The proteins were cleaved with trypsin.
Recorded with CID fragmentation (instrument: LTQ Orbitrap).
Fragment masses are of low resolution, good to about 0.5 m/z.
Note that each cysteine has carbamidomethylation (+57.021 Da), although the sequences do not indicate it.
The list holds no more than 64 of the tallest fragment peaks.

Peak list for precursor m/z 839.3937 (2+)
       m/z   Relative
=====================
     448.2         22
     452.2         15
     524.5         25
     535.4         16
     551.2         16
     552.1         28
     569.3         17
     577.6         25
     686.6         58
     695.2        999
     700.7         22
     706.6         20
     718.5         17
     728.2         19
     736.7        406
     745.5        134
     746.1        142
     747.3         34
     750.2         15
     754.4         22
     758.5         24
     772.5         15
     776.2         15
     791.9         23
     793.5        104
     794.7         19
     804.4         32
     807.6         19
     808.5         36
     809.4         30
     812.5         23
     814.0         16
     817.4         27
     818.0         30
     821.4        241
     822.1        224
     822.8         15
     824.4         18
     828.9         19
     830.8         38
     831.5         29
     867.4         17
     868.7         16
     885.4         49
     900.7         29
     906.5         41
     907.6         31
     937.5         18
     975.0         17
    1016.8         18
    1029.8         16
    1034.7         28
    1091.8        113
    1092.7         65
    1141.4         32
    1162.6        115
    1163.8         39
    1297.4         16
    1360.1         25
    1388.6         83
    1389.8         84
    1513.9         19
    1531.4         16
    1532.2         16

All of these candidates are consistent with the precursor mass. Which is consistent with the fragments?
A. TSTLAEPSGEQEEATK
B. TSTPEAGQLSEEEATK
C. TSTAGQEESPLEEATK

Selected: B, TSTPEAGQLSEEEATK. b and y ions matched: 8 for A, 15 for B and 8 for C.

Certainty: 0.99
Fragment ions:
| m/z | ion |
|---|---|
| 448.2 | y4 |
| 695.2 | y13++ |
| 706.6 | y6 |
| 736.7 | y14-H2O++ |
| 745.5 | y14++ |
| 754.4 | b8-H2O |
| 793.5 | y7 |
| 794.7 | y7 iso1 |
| 885.4 | b9 |
| 906.5 | y8 |
| 1034.7 | y9 |
| 1091.8 | y10 |
| 1092.7 | y10 iso1 |
| 1162.6 | y11 |
| 1163.8 | y11 iso1 |
| 1388.6 | y13 |